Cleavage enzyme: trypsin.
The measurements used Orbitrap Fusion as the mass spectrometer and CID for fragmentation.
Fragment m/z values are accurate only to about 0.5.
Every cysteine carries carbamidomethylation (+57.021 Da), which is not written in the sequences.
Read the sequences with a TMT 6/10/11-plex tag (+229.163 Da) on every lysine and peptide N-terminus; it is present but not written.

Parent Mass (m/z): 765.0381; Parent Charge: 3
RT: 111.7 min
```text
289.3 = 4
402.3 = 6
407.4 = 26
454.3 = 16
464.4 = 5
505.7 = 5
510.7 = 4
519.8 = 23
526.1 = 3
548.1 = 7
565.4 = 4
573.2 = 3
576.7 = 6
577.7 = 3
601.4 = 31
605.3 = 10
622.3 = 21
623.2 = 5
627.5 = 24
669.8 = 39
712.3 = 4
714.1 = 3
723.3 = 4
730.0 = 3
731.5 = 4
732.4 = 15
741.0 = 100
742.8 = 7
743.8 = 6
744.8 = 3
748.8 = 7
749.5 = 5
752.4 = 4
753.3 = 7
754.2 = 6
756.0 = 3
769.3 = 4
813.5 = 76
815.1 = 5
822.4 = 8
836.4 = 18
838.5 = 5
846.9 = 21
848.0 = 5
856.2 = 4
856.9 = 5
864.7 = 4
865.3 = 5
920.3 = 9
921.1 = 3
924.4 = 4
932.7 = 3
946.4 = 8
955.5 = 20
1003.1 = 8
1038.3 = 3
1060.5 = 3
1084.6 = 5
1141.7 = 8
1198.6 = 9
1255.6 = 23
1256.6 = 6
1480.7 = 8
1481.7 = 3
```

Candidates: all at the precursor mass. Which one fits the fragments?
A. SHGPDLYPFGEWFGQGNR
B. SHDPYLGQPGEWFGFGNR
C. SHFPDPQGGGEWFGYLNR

Answer: C

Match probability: 99%
Assignments: 741.0: y13^2, 813.5: b5, 669.8: b11^2, 601.4: b3, 407.4: b5^2, 1255.6: y11, 519.8: b7^2, 622.3: y5, 846.9: y15^2, 955.5: y7, 836.4: b13^2, 454.3: b2, 605.3: b10^2 or y5-17, 1198.6: y10, 920.3: y16^2, 1003.1: b16^2, 1141.7: y9, 1480.7: y13, 946.4: b15^2, 1256.6: y11 M+1, 576.7: b9^2, 402.3: y3, 623.2: y5 M+1, 1084.6: y8, 565.4: y4, 752.4: y6-17, 769.3: y6, 1481.7: y13 M+1